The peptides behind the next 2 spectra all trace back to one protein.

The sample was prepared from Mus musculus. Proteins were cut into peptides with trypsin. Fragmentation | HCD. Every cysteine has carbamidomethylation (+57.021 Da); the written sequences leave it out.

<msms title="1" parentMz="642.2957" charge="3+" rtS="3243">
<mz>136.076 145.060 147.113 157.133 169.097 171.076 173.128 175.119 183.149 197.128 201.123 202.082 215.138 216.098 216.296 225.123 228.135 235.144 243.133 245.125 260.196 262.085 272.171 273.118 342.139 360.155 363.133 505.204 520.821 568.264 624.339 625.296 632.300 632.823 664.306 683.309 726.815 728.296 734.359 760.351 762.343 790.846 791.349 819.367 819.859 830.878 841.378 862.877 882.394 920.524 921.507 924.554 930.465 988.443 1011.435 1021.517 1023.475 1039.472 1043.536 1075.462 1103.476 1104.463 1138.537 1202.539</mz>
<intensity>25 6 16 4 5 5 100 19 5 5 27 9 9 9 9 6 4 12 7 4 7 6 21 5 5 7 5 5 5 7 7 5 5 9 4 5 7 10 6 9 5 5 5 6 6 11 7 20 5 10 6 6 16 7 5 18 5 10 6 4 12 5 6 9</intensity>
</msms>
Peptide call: SLSGGASYVDFLCHM(ox)HK
Posterior probability: 99%
Annotation: 136.076 [Imm-Y]; 145.060 [internal SG]; 147.113 [y1+]; 173.128 [a2+]; 201.123 [b2+]; 202.082 [internal SGG]; 216.098 [internal GAS]; 273.118 [internal SGGA]; 568.264 [y4+]; 683.309 [y10++]; 726.815 [y11++]; 728.296 [y5+]; 762.343 [y12++]; 790.846 [y13++]; 791.349 [y13++ isotope]; 819.367 [y14++]; 830.878 [y15-CH4SO++]; 841.378 [y6+]; 862.877 [y15++]; 988.443 [y7+]; 1039.472 [y8-CH4SO+]; 1103.476 [y8+]; 1138.537 [y9-CH4SO+]; 1202.539 [y9+]

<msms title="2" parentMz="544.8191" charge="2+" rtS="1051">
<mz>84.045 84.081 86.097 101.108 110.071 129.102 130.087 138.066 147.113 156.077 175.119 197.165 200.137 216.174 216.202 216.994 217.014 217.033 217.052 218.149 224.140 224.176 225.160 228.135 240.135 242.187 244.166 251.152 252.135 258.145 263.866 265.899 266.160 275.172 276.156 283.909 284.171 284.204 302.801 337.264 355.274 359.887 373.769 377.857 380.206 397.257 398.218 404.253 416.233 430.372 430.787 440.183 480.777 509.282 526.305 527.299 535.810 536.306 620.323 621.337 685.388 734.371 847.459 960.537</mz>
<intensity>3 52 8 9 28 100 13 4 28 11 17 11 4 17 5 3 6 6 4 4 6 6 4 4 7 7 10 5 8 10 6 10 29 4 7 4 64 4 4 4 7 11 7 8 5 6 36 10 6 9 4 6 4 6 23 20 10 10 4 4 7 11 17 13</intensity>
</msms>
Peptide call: KLINTDKEK
Posterior probability: 99%
Annotation: 84.045 [Imm-E-H2O]; 84.081 [Imm-K-NH3]; 86.097 [Imm-L/I]; 101.108 [a1+]; 129.102 [y1-H2O+]; 130.087 [y1-NH3+]; 147.113 [y1+]; 224.176 [b2-H2O+]; 225.160 [b2-NH3+]; 242.187 [b2+]; 258.145 [y2-H2O+]; 276.156 [y2+]; 337.264 [b3-H2O+]; 355.274 [b3+]; 404.253 [y3+]; 480.777 [y8++]; 535.810 [precursor-H2O++]; 536.306 [precursor-NH3++]; 620.323 [y5+]; 685.388 [b6+]; 734.371 [y6+]; 847.459 [y7+]; 960.537 [y8+]

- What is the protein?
  SEC24 homolog C, COPII coat complex component (Sec24c, G3X972).

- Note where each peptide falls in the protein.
  KLINTDKEK (664-672), SLSGGASYVDFLCHMHK (1073-1089).

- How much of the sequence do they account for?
  covered=26; length=1096 residues; coverage=2%